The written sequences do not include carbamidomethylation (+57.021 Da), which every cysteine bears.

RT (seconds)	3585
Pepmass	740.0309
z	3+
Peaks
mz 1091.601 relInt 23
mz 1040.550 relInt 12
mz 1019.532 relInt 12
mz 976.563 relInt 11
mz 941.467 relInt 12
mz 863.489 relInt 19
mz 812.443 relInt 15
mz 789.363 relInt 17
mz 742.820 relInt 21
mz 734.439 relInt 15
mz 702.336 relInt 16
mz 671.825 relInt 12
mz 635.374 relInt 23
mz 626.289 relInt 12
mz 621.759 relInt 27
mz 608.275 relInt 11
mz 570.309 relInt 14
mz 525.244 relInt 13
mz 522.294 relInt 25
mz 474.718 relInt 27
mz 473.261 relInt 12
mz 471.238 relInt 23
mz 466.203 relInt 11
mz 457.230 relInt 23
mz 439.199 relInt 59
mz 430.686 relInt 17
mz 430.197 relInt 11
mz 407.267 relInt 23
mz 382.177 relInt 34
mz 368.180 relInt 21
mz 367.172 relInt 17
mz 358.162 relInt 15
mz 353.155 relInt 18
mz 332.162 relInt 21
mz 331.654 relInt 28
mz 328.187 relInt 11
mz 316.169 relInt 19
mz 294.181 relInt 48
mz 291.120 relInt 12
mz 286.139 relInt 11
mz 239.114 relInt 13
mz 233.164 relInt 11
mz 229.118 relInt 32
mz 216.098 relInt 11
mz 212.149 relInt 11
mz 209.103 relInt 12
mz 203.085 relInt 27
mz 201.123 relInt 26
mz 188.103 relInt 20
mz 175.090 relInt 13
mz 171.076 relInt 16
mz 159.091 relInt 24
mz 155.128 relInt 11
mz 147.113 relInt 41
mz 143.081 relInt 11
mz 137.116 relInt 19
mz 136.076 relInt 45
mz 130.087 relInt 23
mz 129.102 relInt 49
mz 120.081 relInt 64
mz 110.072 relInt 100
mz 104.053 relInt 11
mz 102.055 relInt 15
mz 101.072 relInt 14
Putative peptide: none found
Measured neutral mass: 2217.071 Da

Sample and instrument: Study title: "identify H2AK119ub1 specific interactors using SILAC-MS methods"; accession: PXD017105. The specimen is from Homo sapiens. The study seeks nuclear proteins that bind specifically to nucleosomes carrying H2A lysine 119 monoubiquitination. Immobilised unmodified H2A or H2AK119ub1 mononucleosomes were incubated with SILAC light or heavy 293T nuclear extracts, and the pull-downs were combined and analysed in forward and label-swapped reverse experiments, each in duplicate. Recorded for this sample: strain: HEK293T; material: nuclear extract pull-down; extract: mononucleosome pull-down, in-gel digest; bait: H2AK119ub1 mononucleosome and unmodified H2A mononucleosome mixed. The proteins underwent trypsin digestion. Instrument and fragmentation method: Q Exactive, HCD.